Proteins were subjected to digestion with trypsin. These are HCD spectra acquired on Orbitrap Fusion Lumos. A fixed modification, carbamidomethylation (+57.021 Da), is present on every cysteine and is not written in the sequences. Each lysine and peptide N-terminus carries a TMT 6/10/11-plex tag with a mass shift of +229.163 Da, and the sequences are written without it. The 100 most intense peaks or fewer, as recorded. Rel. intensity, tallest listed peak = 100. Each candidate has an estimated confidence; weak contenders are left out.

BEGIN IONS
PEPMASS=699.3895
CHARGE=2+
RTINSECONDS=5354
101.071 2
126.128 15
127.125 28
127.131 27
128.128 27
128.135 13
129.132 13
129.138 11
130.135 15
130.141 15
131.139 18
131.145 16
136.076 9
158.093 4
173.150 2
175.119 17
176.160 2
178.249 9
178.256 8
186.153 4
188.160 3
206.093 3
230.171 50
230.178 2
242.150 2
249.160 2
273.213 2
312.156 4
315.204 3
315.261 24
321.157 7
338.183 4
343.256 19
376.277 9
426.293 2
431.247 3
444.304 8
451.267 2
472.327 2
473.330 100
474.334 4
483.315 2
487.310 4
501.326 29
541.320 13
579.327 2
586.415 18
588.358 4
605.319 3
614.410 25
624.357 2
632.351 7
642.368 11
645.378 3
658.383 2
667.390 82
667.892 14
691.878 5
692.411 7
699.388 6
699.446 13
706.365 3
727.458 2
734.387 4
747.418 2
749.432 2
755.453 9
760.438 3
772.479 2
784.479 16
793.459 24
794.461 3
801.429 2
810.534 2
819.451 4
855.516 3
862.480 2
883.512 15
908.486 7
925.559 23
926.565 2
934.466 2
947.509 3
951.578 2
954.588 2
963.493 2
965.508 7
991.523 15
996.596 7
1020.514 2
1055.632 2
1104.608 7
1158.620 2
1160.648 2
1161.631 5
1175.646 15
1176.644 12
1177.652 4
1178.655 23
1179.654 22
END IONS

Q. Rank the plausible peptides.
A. LM(ox)DTLQLYR [99%]

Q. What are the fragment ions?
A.
- 175.119: y1
- 338.183: y2
- 451.267: y3
- 579.327: y4
- 692.411: y5
- 793.459: y6
- 908.486: y7
- 343.256: b1
- 605.319: b3
- 706.365: b4
- 819.451: b5
- 947.509: b6
- 158.093: y1-NH3
- 321.157: y2-NH3
- 991.523: y8-CH4SO
- 426.293: b2-CH4SO
- 541.320: b3-CH4SO
- 642.368: b4-CH4SO
- 755.453: b5-CH4SO
- 883.512: b6-CH4SO
- 996.596: b7-CH4SO
- 315.261: a1
- 667.390: p-CH4SO++
- 699.388: p++
- 101.071: imm Q
- 136.076: imm Y
- 230.171: intact tag
- 126.128: reporter
- 127.125: reporter
- 127.131: reporter
- 128.128: reporter
- 128.135: reporter
- 129.132: reporter
- 129.138: reporter
- 130.135: reporter
- 130.141: reporter
- 131.139: reporter
- 131.145: reporter
- 667.892: p-CH4SO++ 13C
- 794.461: y6 13C